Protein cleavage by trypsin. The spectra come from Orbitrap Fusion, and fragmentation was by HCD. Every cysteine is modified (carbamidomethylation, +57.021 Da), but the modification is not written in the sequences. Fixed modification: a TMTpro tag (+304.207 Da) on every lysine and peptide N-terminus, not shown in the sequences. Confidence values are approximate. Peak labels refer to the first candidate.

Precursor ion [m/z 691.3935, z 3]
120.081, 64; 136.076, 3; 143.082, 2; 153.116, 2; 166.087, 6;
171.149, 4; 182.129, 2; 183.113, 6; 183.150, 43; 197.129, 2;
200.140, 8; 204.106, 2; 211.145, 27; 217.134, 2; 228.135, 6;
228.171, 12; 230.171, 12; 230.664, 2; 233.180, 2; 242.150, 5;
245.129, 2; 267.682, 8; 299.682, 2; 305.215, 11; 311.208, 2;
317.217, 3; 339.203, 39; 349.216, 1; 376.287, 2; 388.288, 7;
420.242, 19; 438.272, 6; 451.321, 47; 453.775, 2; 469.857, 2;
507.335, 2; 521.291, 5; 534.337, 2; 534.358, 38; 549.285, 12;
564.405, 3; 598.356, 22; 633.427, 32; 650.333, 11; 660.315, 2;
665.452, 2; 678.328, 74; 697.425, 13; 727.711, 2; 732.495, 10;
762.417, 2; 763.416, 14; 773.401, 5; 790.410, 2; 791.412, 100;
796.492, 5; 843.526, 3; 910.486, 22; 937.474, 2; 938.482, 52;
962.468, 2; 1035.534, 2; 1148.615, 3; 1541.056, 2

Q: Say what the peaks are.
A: 451.321 -> y1 +K | 598.356 -> y2 +M[Oxidation] | 299.682 -> y2++ | 697.425 -> y3 +V | 349.216 -> y3++ | 796.492 -> y4 +V | 420.242 -> b1 +D | 549.285 -> b2 +E | 678.328 -> b3 +E | 791.412 -> b4 +L | 938.482 -> b5 +F | 1035.534 -> b6 +P | 1148.615 -> b7 +L | 534.358 -> y2-CH4SO | 267.682 -> y2-CH4SO++ | 633.427 -> y3-CH4SO | 317.217 -> y3-CH4SO++ | 732.495 -> y4-CH4SO | 660.315 -> b3-H2O | 773.401 -> b4-H2O | 521.291 -> a2 | 650.333 -> a3 | 763.416 -> a4 | 910.486 -> a5 | 183.150 -> internal PL-CO | 200.140 -> internal QV-CO | 211.145 -> internal PL | 217.134 -> internal FP-CO | 228.135 -> internal QV | 242.150 -> internal LQ | 245.129 -> internal FP | 339.203 -> internal PLQ | 438.272 -> internal PLQV | 120.081 -> immonium F | 305.215 -> whole tag

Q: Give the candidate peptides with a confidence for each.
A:
- DEELFPLQVVM[Oxidation]K (prob. 0.99)

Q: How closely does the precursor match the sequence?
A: Calculation gives m/z 691.3913, hence an error of +3.2 ppm.

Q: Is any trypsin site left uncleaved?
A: No, none.

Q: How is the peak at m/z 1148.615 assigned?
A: The identity of the m/z 1148.615 peak is b7: the first 7 residues (DEELFPL), charge 1+.